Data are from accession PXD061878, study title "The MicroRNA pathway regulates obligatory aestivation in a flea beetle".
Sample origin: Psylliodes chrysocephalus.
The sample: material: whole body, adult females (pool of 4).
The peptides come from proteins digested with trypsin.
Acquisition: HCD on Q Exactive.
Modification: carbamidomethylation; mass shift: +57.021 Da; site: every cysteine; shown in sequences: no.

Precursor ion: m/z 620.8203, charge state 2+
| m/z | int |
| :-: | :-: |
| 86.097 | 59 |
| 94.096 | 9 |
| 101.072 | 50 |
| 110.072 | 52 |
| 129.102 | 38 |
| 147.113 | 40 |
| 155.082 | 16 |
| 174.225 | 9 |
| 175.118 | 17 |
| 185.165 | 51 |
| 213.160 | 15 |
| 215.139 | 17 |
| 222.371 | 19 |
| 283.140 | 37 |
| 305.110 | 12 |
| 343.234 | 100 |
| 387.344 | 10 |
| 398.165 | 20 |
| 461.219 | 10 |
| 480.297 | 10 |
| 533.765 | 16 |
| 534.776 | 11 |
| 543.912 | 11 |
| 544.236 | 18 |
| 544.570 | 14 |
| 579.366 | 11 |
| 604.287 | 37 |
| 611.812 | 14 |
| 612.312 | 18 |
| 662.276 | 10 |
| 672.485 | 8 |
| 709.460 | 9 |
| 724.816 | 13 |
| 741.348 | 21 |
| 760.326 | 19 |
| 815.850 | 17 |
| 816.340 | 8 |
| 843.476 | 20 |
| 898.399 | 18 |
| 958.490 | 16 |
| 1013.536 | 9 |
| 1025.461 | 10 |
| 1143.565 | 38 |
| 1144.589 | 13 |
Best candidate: PGQDTYVHPVK
Certainty: 99%
Monoisotopic mass: 1239.6248 Da
Precursor mass error: +1.0 ppm
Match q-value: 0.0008
Measured neutral mass: 1239.626 Da
Termini: one end was not made by the enzyme
Order taken from the database: T5-Y6, P9-V10
Assigned peaks:
147.113 → y1
343.234 → y3
480.297 → y4
579.366 → y5
843.476 → y7
958.490 → y8
1143.565 → y10
155.082 → b2
283.140 → b3
398.165 → b4
662.276 → b6
898.399 → b8
129.102 → y1-18
534.776 → y9-18^2
611.812 → precursor-18^2
612.312 → precursor-17^2
101.072 → immonium Q
110.072 → immonium H